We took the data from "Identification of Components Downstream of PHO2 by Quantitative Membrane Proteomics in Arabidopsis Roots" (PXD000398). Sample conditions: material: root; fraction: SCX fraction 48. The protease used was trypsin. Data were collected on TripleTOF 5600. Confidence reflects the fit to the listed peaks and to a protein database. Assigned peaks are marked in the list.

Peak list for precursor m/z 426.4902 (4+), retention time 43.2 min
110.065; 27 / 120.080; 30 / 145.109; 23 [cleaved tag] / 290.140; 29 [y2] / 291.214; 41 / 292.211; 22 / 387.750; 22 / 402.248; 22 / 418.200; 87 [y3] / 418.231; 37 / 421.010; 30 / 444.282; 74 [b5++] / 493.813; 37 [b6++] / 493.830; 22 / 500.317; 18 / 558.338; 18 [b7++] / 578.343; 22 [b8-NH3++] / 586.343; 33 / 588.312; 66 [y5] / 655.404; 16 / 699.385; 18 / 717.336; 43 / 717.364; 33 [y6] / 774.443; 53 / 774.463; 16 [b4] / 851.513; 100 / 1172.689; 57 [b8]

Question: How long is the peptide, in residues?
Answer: 12 residues.

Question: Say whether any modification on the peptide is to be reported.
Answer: Yes. Mods: an iTRAQ 4-plex tag on the N-terminus and an iTRAQ 4-plex tag on K2.

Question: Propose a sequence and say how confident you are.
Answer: [iTRAQ4plex]-EK[iTRAQ4plex]LDLVEGLQDR
Confidence: very strong, 98%
Not ruled out: none in contention